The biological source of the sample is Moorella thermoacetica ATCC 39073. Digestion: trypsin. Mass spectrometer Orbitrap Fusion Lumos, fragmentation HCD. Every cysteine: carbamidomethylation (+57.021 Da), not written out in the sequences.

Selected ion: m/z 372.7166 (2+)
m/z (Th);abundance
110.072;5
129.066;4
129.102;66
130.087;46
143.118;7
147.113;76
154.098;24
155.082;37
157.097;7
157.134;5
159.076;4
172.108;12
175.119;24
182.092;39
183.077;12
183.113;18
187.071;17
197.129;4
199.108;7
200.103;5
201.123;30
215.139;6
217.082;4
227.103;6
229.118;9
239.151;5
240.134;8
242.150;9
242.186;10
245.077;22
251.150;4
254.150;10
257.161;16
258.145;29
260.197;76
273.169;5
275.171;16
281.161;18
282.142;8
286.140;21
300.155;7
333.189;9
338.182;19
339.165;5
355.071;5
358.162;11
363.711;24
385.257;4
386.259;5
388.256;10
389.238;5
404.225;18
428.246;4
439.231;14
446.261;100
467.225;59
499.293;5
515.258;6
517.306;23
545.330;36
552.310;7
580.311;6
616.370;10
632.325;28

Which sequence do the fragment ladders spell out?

The precursor sits at m/z 372.7166 with charge 2+, so the neutral mass is 743.419 Da.

Starting from water plus a proton (19.018), the y series reads from the C-terminus:
y1 147.113: +128.095 = K
y2 260.197: +113.084 = L/I
y3 389.238: +129.041 = E
y4 446.261: +57.023 = G
y5 545.330: +99.069 = V
y6 616.370: +71.040 = A
Gap from the last y ion to MH+: 128.06 = Q

The match is the peptide QAVGELK. Its calculated mass is 743.418 Da. The mass differences alone cannot distinguish L from I.

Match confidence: confident, 99%
Ions assigned:
  147.113 y1+
  260.197 y2+
  389.238 y3+
  446.261 y4+
  545.330 y5+
  273.169 y5++
  616.370 y6+
  200.103 b2+
  129.102 y1-H2O+
  130.087 y1-NH3+
  242.186 y2-H2O+
  428.246 y4-H2O+
  182.092 b2-H2O+
  183.077 b2-NH3+
  281.161 b3-H2O+
  282.142 b3-NH3+
  338.182 b4-H2O+
  339.165 b4-NH3+
  467.225 b5-H2O+
  580.311 b6-H2O+
  172.108 a2+
  363.711 parent-H2O++
  157.097 internal VG
  159.076 internal GE-CO
  187.071 internal GE
  286.140 internal VGE
  300.155 internal GEL